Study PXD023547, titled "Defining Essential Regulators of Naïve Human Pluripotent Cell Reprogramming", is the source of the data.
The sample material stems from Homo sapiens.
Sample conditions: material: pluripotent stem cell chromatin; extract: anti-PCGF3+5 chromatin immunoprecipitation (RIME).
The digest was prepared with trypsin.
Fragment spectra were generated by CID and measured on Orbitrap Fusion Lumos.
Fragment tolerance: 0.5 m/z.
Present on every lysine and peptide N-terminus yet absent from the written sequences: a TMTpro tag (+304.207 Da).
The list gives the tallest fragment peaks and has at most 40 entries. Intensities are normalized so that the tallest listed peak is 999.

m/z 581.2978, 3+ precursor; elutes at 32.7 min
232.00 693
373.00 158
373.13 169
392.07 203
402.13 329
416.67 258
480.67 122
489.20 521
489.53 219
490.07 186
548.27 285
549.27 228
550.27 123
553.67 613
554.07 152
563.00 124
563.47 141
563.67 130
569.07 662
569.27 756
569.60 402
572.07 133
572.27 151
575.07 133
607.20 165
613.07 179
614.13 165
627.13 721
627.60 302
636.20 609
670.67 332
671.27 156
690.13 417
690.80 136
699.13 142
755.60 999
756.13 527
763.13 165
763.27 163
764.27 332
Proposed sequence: SSQS(-18.01)SSQQFSGIGR
Conf.: 25%
Could also be: SSQSS(-18.01)SQQFSGIGR, 25%; SS(-18.01)QSSSQQFSGIGR, 15%; S(-18.01)SQSSSQQFSGIGR, 10%
These differ only in where the modification sits.
Neutral mass: 1740.872 Da
Fragment matches (best match):
232.00 y(2)
402.13 y(4)
489.20 y(5)
636.20 y(6)
764.27 y(7)
392.07 b(1)
607.20 b(3)
763.13 b(5)
489.53 b(7)^2+
553.67 b(8)^2+
627.13 b(9)^2+
670.67 b(10)^2+
699.13 b(11)^2+
755.60 b(12)^2+
480.67 b(7)-H2O^2+